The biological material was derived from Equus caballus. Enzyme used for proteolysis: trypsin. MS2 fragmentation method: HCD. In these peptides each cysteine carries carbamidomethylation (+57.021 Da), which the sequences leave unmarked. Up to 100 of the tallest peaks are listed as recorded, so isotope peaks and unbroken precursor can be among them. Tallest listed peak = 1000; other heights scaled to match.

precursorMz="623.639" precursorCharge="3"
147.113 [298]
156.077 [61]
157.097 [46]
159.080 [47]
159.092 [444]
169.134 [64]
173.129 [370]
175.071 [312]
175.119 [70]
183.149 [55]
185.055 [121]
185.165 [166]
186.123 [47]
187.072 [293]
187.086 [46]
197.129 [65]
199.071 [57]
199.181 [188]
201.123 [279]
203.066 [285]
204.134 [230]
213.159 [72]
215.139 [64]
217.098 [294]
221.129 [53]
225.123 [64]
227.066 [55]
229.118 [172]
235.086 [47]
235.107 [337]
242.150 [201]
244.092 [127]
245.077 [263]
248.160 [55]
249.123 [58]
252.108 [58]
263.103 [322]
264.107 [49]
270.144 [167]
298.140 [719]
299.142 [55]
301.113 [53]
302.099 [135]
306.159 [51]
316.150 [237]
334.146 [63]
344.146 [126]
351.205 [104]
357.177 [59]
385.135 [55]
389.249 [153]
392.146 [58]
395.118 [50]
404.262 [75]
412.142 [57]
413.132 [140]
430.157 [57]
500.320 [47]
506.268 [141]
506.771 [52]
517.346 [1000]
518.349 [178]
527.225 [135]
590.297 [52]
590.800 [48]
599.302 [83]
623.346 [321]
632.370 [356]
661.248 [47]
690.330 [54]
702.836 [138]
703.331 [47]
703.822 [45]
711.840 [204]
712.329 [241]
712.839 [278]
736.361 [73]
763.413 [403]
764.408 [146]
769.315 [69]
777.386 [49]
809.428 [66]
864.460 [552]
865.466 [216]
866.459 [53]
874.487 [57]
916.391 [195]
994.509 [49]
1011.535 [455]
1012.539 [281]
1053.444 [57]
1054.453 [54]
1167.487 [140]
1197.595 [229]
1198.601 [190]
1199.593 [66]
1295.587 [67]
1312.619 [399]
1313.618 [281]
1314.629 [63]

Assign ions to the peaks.
y1 147.113
internal-SL-CO 173.129
a2 175.071
b2-H2O 185.055
internal-GE 187.072
internal-SL 201.123
b2 203.066
internal-FT-CO 221.129
internal-DL 229.118
internal-LQ 242.150
internal-QD 244.092
y2 248.160
internal-FT 249.123
b3-H2O 298.140
b3-H2O isotope 299.142
internal-QDG 301.113
internal-DGE 302.099
b3 316.150
internal-LQD 357.177
y3 404.262
internal-QDGE 430.157
y4-NH3 500.320
y8(2+) 506.268
y8(2+) isotope 506.771
y4 517.346
y4 isotope 518.349
y10-H2O(2+) 590.297
y10-H2O(2+) isotope 590.800
y10(2+) 599.302
y5 632.370
y12-H2O(2+) 711.840
y12-NH3(2+) 712.329
y6 763.413
y13(2+) 777.386
y7 864.460
y7 isotope 865.466
y8-NH3 994.509
y8 1011.535
y8 isotope 1012.539
y10 1197.595
y10 isotope 1198.601
y11-NH3 1295.587
y11 1312.619
y11 isotope 1313.618
y11 2nd isotope 1314.629

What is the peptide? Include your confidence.
1. DSLLQDGEFTMDLRTK (prob. 99%)

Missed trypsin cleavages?
1, after R14.

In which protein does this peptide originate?
Profilin (PFN1, F6UJ33), residues 156 to 171 (shared; other genes: 1).

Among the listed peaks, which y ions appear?
y1, y2, y3, y4, y5, y6, y7, y8, y10, y11 and y13.